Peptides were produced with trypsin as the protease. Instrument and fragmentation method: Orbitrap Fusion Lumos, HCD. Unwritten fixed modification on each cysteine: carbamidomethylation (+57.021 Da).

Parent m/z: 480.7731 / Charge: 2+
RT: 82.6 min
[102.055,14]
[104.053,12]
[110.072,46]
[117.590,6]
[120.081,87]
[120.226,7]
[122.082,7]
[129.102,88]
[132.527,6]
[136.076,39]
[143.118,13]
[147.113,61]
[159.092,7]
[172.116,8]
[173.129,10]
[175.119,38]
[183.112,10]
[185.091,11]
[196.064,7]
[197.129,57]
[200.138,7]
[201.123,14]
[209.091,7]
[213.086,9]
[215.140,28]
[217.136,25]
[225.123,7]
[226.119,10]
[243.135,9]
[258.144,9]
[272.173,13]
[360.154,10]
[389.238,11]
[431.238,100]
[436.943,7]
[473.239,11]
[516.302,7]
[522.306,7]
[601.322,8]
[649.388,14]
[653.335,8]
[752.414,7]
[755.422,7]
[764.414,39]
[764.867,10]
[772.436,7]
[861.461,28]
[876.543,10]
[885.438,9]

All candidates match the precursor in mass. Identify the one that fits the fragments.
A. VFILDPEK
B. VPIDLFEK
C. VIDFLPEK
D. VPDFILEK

(D)
b and y ions with a match: 4 for A, 5 for B, 3 for C and 7 for D.

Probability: 0.98
Marked peaks: y1 at 147.113 | y3 at 389.238 | y5 at 649.388 | y6 at 764.414 | y7 at 861.461 | y7++ at 431.238 | b2 at 197.129 | y1-H2O at 129.102 | y2-H2O at 258.144 | PD-CO internal at 185.091 | PD internal at 213.086 | LE-CO internal at 215.140 | LE-H2O internal at 225.123 | LE internal at 243.135 | PDF internal at 360.154 | PDFI internal at 473.239 | imm E at 102.055 | imm F at 120.081